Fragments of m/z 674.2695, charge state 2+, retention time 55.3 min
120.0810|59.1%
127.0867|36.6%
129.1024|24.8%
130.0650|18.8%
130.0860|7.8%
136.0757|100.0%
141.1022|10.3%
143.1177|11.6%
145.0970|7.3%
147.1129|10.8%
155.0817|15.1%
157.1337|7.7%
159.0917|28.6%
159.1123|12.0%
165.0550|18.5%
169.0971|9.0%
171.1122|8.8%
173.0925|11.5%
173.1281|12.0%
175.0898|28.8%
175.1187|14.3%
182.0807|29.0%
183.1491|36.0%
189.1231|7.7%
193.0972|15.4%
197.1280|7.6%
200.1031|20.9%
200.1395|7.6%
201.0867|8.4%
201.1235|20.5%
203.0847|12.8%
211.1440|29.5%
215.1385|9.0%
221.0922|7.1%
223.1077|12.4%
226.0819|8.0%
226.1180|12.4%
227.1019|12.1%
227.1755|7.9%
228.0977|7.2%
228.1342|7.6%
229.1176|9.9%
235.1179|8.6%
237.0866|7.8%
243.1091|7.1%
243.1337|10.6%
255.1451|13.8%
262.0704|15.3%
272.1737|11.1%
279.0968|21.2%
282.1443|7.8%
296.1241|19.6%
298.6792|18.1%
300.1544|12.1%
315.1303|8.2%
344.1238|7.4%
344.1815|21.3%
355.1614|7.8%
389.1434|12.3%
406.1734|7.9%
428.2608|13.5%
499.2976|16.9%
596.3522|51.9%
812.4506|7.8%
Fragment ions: imm. F = 120.0810; imm. Y = 136.0757; imm. W = 159.0917; a2 = 175.0898; y1 = 182.0807; b2 = 203.0847; y2-NH3 = 279.0968; y2 = 296.1241; SDW internal = 389.1434; y3-H2O = 406.1734
Peptide call: AMDSDWFAQNY (prob. 50%)
Observed mass: 1346.524 Da

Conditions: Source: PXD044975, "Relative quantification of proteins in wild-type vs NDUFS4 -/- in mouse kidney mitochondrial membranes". The sample is from Mus musculus. Conditions of this sample: material: kidney mitochondrial membranes; genotype: Ndufs4 knockout (-/-); health: Leigh syndrome model; time: age 4-5 weeks. The protein sample was treated with trypsin for digestion. Fragmentation was carried out by HCD, with Q Exactive HF as the instrument.